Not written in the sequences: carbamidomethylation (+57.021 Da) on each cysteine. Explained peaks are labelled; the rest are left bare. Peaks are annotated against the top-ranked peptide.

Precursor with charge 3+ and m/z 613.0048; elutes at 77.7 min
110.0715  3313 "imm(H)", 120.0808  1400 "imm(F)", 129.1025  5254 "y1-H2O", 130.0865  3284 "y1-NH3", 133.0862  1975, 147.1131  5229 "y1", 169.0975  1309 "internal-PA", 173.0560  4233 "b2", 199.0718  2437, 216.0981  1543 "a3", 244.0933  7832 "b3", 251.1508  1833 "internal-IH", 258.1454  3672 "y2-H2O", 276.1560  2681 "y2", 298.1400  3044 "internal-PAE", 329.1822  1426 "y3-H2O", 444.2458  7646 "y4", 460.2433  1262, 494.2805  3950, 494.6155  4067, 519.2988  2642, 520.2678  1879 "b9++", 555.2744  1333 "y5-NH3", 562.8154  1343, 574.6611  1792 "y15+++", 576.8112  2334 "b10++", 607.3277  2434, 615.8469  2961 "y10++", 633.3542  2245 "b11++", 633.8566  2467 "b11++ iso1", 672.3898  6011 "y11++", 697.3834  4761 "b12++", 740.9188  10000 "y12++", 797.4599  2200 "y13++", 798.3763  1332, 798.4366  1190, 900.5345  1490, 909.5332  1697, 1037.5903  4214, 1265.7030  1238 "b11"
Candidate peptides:
- N[+0.9840]GAIHIFREIIQPAEK	0.98
PTMs: deamidation on N1
Calculated monoisotopic mass: 1835.9894 Da
Precursor mass error: +1.7 ppm
Share of listed intensity explained: 76%
Cleavages seen: 12 of 15
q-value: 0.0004
Protein: Periostin (Postn, Q62009)
Residues: 484-499
Protein's organism: Mus musculus
Neutral mass: 1835.993 Da
Stretches of unproven order: F7-E9, P13-A14

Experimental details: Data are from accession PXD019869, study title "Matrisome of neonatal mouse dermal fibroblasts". In terms of species, the sample is from Mus musculus. The study compares the protein composition of extracellular matrices deposited in vitro by neonatal mouse dermal fibroblasts from wild-type, Spag17 heterozygous and Spag17 knockout mice. Cell-derived matrices were decellularized and analysed by label-free LC-MS/MS proteomics. Fibroblast-derived ECM decellularized (Triton X-100, ammonium hydroxide), solubilized in 8 M urea/DTT, deglycosylated, Lys-C/trypsin digested; nanoLC C18 120-min gradient, Orbitrap Velos Pro, data-dependent top-10 HCD. Experimental condition: material: extracellular matrix deposited by neonatal dermal fibroblasts; genotype: Spag17 heterozygous; extract: decellularized matrix, urea solubilized, deglycosylated, Lys-C/trypsin digest. Protein cleavage by trypsin. What were the spectra measured on? LTQ Orbitrap Velos.